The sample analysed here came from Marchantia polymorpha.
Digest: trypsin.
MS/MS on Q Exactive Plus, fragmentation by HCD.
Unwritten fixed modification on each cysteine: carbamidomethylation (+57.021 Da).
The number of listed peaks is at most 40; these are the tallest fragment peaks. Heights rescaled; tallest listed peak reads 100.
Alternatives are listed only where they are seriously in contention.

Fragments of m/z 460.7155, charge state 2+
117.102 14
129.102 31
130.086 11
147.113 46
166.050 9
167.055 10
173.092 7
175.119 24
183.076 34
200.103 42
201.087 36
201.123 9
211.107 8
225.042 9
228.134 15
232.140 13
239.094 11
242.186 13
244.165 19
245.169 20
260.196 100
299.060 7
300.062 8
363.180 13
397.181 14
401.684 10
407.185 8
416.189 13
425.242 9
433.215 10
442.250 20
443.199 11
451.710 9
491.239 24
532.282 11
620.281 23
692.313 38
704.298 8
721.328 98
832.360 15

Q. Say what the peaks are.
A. y1 +R 175.12, y2 +G 232.14, y3 +M 363.18, y4 +Q 491.24, y5 +E 620.28, y6 +T 721.33, b2 +AQ 200.10, y6-NH3 704.30, y7-NH3 832.36, y7-H2O++ 416.19, b2-NH3 183.08, p-H2O++ 451.71

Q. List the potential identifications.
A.
#1 AQTEQMGR (confident, 99%)